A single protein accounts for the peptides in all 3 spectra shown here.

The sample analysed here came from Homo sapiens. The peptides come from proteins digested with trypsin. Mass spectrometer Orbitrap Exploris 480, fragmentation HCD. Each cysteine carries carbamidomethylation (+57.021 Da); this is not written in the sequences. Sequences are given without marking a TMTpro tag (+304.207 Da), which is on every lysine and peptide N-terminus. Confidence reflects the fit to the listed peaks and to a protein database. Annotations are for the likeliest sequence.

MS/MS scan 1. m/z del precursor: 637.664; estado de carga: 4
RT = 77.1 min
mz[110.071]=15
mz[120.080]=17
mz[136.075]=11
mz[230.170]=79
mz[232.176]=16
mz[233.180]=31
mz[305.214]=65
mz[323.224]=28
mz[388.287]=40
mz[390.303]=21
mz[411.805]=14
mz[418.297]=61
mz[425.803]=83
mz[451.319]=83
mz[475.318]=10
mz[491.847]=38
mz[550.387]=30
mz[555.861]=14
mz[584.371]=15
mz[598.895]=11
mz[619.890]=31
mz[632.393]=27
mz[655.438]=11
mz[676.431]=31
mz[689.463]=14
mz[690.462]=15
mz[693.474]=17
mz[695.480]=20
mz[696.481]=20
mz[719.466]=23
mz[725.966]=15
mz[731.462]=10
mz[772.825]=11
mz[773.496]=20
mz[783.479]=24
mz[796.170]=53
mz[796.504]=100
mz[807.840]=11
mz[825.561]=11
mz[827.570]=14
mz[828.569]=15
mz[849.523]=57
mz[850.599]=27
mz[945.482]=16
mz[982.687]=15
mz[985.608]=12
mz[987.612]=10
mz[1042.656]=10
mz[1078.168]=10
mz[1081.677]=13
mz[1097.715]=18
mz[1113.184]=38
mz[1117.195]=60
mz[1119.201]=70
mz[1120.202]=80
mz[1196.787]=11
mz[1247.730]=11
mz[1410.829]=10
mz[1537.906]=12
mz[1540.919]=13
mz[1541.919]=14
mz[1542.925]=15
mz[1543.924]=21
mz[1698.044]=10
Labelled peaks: y1 +K = 451.319; y2 +V = 550.387; y3 +K = 982.687; y3++ = 491.847; y4 +D = 1097.715; y5 +V = 1196.787; y5++ = 598.895; y6++ +L = 655.438; y8++ +GA = 719.466; y10 +PY = 1698.044; y10++ = 849.523; b1 +L = 418.297; b2 +K = 850.599; b2++ = 425.803; b4++ +PY = 555.861; b5++ +G = 584.371; b6++ +A = 619.890; b7++ +L = 676.431; b8++ +V = 725.966; b9++ +D = 783.479; a1 = 390.303; imm Y = 136.075; whole tag = 305.214
Rank 1: LKPYGALVDKVK
Assignment confidence: 99%

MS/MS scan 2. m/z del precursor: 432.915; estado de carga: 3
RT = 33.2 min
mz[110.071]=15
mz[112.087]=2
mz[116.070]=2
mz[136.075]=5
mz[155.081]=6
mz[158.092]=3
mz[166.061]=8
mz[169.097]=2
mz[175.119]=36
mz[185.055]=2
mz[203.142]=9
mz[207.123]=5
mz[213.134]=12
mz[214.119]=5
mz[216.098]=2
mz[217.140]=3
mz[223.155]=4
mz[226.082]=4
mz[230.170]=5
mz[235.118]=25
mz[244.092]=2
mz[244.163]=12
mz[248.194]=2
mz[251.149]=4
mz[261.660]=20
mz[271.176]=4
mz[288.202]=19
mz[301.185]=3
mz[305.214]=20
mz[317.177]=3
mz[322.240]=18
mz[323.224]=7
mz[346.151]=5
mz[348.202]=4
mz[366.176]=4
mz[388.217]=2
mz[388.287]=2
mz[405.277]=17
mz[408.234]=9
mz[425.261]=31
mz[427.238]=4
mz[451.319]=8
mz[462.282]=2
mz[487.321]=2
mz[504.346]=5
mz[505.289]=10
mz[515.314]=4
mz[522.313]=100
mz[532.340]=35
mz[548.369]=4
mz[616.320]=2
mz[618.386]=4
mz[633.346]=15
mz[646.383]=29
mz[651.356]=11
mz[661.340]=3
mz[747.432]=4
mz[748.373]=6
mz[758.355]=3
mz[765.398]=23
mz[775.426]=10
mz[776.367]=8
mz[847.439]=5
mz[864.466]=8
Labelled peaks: y1 +R = 175.119; y2 +I = 288.202; y3 +H = 425.261; y3++ = 213.134; y4 +P = 522.313; y4++ = 261.660; y5 +E = 651.356; y6 +N = 765.398; y7 +V = 864.466; b2 +QV = 532.340; b3 +N = 646.383; b4 +E = 775.426; y1-NH3 = 158.092; y2-NH3 = 271.176; y3-NH3 = 408.234; y4-NH3 = 505.289; y5-H2O = 633.346; y5-H2O++ = 317.177; y6-NH3 = 748.373; y7-NH3 = 847.439; b2-NH3 = 515.314; a1 = 405.277; a2 = 504.346; a3 = 618.386; a4 = 747.432; precursor-NH3+++ = 427.238; internal-PH-CO = 207.123; internal-VN = 214.119; internal-NE-CO = 216.098; internal-HI-CO = 223.155; internal-NE-H2O = 226.082; internal-PH = 235.118; internal-NE = 244.092; internal-HI = 251.149; internal-PHI = 348.202; imm H = 110.071; imm R-NH3 = 112.087; whole tag = 305.214
Rank 1: QVNEPHIR
Assignment confidence: 99%

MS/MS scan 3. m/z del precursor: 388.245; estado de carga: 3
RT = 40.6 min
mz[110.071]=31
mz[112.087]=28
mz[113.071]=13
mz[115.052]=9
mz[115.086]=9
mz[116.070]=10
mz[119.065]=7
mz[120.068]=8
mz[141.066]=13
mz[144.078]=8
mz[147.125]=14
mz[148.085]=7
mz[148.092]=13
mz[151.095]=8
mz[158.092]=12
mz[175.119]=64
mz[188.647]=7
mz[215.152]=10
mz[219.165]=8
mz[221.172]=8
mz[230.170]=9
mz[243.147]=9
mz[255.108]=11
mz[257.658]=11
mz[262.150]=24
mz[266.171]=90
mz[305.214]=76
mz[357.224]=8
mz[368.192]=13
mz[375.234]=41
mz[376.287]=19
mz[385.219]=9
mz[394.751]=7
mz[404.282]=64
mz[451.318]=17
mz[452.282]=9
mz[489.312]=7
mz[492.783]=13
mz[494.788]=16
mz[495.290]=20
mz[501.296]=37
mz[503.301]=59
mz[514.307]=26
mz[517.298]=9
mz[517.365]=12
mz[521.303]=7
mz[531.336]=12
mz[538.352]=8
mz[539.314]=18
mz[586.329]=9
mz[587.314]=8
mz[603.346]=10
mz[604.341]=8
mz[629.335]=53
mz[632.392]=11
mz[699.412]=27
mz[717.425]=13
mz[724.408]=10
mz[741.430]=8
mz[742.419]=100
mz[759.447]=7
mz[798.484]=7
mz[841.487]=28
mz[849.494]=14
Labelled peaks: y1 +R = 175.119; y2 +S = 262.150; y3 +L = 375.234; y4 +R = 531.336; y4++ = 266.171; y6 +ID = 759.447; b1 +V = 404.282; b2 +I = 517.365; b3 +D = 632.392; b4++ +R = 394.751; y1-NH3 = 158.092; y3-H2O = 357.224; y4-NH3 = 514.307; y4-NH3++ = 257.658; y5-NH3 = 629.335; y6-H2O = 741.430; y6-NH3 = 742.419; a1 = 376.287; internal-IDR = 385.219; imm R-NH3 = 112.087; whole tag = 305.214
Rank 1: VIDRLSR
Assignment confidence: 99%

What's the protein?
Collagen alpha-1(VI) chain (COL6A1, P12109).

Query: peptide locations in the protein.
LKPYGALVDKVK (52-63), VIDRLSR (641-647), QVNEPHIR (977-984).

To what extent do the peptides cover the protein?
27 out of 1028 residues (3%).